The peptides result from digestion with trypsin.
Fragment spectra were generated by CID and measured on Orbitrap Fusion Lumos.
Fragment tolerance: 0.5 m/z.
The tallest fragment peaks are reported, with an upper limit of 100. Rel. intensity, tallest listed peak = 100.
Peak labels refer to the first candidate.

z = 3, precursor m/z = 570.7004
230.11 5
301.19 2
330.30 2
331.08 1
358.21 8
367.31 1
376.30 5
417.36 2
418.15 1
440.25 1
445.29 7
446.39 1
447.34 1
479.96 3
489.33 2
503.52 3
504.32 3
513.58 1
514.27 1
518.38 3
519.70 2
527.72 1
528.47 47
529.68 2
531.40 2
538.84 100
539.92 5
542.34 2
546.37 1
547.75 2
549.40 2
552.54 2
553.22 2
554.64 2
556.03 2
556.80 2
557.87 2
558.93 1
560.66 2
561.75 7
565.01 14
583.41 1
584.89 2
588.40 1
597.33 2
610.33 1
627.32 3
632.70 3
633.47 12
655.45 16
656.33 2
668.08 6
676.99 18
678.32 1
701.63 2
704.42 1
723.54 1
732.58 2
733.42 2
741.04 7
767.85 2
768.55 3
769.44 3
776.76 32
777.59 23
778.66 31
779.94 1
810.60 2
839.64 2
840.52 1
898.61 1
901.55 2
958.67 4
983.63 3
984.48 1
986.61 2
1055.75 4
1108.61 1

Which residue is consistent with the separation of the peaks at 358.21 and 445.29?
With a residue mass of 87.03, serine (S) matches the gap of 87.08.

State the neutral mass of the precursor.
The neutral mass is 1709.079 Da, from (m/z − 1.00728) × 3.

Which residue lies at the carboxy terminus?
Lysine, i.e. K.

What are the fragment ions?
- y1 +K(tmt), 376.30
- y4 +PQK(tmt), 958.67
- y4++, 479.96
- y5 +P, 1055.75
- y5++, 528.47
- y6++ +L, 584.89
- y7++ +P, 633.47
- y8++ +S, 676.99
- b1 +(tmt)-Q, 358.21
- b2 +S, 445.29
- b4 +PL, 655.45
- b7++ +PPQ, 489.33
- precursor-H2O+++, 565.01
- b2 isotope, 446.39
- b4 isotope, 656.33

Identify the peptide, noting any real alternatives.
{"(tmt)-QSPLPPQK(tmt)K(tmt)": "99%"}

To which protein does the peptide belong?
Protein SET (SET, Q01105), residues 6 to 14.

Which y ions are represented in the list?
y1, y4, y5, y6, y7 and y8.

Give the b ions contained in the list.
b1, b2, b4 and b7.

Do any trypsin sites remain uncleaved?
1: after K8.